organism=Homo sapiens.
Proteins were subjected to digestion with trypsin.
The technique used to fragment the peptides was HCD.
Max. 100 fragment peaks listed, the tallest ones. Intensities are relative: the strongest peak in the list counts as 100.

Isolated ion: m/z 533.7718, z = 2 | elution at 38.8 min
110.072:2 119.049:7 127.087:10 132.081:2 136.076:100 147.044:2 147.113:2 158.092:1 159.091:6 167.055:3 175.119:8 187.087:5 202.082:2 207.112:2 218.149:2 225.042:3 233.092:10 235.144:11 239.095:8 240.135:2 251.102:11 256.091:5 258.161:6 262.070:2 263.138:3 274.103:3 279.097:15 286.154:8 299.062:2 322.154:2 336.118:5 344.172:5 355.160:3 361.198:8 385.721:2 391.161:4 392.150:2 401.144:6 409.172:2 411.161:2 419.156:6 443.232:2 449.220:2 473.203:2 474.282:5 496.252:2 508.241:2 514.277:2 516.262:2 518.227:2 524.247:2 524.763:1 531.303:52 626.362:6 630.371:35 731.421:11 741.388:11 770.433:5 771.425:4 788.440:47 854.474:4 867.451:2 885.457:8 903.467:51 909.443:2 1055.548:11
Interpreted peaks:
175.119,y1
361.198,y2
474.282,y3
531.303,y4
630.371,y5
731.421,y6
788.440,y7
903.467,y8
279.097,b2
336.118,b3
158.092,y1-NH3
344.172,y2-NH3
514.277,y4-NH3
770.433,y7-H2O
385.721,y7-H2O++
885.457,y8-H2O
443.232,y8-H2O++
262.070,b2-NH3
419.156,b4-H2O
518.227,b5-H2O
251.102,a2
524.763,prec-H2O++
256.091,N[Deamidated]GT-H2O internal
274.103,N[Deamidated]GT internal
136.076,immonium Y
159.091,immonium W
Sequences that fit:
1. YN[Deamidated]GTVGLWR (confidence 99%)
Matched intensity: 71%
Source protein: Claudin domain-containing protein 1 (CLDND1, Q9NY35)
Protein's organism: Homo sapiens
Neutral mass: 1065.529 Da
Order taken from the database: none